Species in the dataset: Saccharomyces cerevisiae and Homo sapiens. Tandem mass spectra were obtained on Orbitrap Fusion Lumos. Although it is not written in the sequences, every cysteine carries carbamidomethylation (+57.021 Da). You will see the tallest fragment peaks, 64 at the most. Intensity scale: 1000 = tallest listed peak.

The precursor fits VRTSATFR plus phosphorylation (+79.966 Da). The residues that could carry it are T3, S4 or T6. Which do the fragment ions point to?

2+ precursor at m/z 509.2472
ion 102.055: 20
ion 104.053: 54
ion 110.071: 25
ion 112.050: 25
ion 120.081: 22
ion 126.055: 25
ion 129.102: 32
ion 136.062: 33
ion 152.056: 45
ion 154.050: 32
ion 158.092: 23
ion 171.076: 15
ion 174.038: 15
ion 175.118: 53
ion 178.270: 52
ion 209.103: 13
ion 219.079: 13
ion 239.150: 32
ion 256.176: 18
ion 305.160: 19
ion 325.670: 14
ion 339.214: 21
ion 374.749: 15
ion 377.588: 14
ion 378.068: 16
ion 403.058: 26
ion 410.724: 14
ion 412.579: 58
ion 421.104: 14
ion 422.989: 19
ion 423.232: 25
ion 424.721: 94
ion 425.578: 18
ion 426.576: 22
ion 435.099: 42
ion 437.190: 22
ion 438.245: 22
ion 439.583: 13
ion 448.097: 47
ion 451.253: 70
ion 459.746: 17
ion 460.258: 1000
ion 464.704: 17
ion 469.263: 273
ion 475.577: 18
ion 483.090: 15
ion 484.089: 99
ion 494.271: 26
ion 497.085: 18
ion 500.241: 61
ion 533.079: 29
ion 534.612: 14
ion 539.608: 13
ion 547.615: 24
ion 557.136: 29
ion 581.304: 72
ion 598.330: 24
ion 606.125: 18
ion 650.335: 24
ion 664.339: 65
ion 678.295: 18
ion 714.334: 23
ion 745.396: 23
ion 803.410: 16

Supporting ion data: b3 at 437.190 and y5 at 581.304. Fit: T3, not S4. The assignment to T3 agrees with y3 at 423.232, y4 at 494.271 and y5 at 581.304, while the assignment to T6 does not. The modification is assigned to T3: VRT(ph)SATFR.

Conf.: high, 98%
Fragment ions: 460.258 is p-H3PO4++, 581.304 is y5, 664.339 is y6-H3PO4, 500.241 is p-H2O++, 175.118 is y1, 239.150 is b2-NH3, 494.271 is y4, 423.232 is y3, 598.330 is b6-H3PO4, 745.396 is b7-H3PO4, 158.092 is y1-NH3, 437.190 is b3, 120.081 is imm F, 339.214 is b3-H3PO4, 305.160 is y2-NH3, 256.176 is b2, 678.295 is b6-H2O, 410.724 is y7-H3PO4++